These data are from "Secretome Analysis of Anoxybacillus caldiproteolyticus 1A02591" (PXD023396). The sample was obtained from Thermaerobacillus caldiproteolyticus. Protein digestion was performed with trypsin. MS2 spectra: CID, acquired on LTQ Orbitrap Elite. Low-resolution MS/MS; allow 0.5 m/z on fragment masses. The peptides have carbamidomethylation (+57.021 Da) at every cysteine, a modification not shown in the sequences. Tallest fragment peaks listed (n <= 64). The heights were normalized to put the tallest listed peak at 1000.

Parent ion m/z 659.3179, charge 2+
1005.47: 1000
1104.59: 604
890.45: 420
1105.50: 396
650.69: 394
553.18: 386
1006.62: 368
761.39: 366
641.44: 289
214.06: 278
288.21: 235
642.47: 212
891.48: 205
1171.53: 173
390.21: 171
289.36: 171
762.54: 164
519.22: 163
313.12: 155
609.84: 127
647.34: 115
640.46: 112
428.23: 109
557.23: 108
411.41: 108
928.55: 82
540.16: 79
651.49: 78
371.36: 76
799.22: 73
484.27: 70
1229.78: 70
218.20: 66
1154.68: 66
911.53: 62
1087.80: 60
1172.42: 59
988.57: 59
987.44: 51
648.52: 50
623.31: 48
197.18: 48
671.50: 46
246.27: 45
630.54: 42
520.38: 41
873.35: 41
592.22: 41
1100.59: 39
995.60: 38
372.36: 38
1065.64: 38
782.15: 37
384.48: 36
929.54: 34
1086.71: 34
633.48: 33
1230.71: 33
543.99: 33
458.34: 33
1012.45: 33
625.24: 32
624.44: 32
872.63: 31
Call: VNVDENQETAAK
Reliability: 0.99
Mods: none | Formula: C53H88N16O23 | Calculated monoisotopic mass: 1316.6208 Da | Backbone bonds with an ion: 10 of 11 | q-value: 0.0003 | Residues the ladder does not order: T9-A10
Annotation:
197.18 b2-17
214.06 b2
218.20 y2
313.12 b3
390.21 y4
428.23 b4
519.22 y5
520.38 y5+i
540.16 b5-17
553.18 y10^2
557.23 b5
609.84 y11^2
647.34 y6
648.52 y6+i
650.69 p-18^2
761.39 y7
762.54 y7+i
873.35 y8-17
890.45 y8
891.48 y8+i
911.53 b8-17
928.55 b8
929.54 b8+i
987.44 y9-18
1005.47 y9
1006.62 y9+i
1012.45 b9-17
1100.59 b10
1104.59 y10
1105.50 y10+i
1171.53 b11
1172.42 b11+i